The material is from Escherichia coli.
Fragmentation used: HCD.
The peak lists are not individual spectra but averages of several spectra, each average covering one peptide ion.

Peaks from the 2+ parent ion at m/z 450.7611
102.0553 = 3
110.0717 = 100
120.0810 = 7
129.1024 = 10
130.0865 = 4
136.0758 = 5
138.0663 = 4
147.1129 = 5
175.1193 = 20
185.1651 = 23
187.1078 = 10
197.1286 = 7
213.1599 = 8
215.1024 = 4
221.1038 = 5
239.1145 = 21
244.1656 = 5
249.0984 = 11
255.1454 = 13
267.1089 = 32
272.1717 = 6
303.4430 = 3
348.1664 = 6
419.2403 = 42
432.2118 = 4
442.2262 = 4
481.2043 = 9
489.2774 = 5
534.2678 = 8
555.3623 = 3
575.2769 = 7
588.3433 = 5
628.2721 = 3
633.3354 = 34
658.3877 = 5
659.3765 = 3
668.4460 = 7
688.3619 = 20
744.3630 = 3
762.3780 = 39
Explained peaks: {"147.11": "y1 +K", "575.28": "y5", "688.36": "y6 +L", "213.16": "b2 +LV", "129.10": "y1-H2O", "130.09": "y1-NH3", "185.17": "a2"}
Candidate: LVLADNQK
Probability: 0.90
Elemental formula: C39H69N11O13; Theoretical neutral mass: 899.5076 Da; Bond coverage: 3 of 7; Residues the ladder does not order: L1-V2, A4-Q7